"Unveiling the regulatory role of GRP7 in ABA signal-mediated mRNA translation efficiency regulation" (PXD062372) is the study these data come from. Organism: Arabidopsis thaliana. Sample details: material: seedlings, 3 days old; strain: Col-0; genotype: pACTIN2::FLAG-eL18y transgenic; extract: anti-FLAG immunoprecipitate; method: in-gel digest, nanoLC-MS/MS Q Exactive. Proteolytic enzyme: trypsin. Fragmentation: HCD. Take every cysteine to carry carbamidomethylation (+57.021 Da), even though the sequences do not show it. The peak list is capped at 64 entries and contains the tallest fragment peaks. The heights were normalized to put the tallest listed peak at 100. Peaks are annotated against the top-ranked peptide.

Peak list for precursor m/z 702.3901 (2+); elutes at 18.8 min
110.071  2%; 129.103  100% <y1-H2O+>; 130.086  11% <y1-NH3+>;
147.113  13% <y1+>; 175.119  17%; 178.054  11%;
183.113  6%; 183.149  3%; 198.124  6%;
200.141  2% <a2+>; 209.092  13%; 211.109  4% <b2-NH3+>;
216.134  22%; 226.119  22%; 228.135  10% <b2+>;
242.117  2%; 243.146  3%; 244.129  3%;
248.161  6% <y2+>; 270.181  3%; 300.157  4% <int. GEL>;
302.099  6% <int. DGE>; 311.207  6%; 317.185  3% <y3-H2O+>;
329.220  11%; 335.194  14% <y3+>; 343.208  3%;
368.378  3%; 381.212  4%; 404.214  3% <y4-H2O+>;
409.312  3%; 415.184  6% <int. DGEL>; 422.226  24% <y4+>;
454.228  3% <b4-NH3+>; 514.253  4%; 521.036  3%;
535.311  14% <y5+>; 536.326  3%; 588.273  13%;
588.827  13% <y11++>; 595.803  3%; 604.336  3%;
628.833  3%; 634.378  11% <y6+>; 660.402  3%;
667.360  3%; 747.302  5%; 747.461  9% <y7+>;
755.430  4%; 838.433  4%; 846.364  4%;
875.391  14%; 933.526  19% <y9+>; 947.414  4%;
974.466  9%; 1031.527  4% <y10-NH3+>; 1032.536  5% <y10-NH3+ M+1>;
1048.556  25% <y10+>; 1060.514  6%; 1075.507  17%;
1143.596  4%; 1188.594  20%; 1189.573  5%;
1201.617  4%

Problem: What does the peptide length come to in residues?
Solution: The peptide has 13 residues.

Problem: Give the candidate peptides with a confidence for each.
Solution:
* INKDGELVISSTK - 99%